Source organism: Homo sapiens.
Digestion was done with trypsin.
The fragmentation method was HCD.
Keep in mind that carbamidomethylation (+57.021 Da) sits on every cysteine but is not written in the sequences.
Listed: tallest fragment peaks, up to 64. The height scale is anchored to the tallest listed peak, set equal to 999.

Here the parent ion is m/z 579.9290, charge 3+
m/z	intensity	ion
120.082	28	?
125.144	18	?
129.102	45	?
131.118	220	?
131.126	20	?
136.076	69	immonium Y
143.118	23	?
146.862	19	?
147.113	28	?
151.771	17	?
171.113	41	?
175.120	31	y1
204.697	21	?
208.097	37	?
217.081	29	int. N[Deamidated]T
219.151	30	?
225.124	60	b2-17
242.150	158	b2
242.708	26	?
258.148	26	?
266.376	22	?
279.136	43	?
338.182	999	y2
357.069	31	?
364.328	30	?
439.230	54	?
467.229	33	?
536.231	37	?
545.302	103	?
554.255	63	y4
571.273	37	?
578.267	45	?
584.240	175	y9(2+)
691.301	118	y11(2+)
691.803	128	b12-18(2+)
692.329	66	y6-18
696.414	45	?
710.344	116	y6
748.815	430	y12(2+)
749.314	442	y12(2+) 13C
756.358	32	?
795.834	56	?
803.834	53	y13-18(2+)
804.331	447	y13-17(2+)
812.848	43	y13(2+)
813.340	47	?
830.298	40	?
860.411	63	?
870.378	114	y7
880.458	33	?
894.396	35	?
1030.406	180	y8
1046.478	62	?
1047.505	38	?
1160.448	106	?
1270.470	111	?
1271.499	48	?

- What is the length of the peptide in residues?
  Its length is 14 residues.

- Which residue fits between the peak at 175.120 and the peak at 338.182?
  The spacing comes out at 163.062. That corresponds to tyrosine (Y), residue mass 163.063.

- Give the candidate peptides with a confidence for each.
  IQN[Deamidated]TLHCCGVTDYR
Conf.: confident

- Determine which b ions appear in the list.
  b2.

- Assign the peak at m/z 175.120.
  The m/z 175.120 peak is y1, meaning the last residue (R), charge 1+.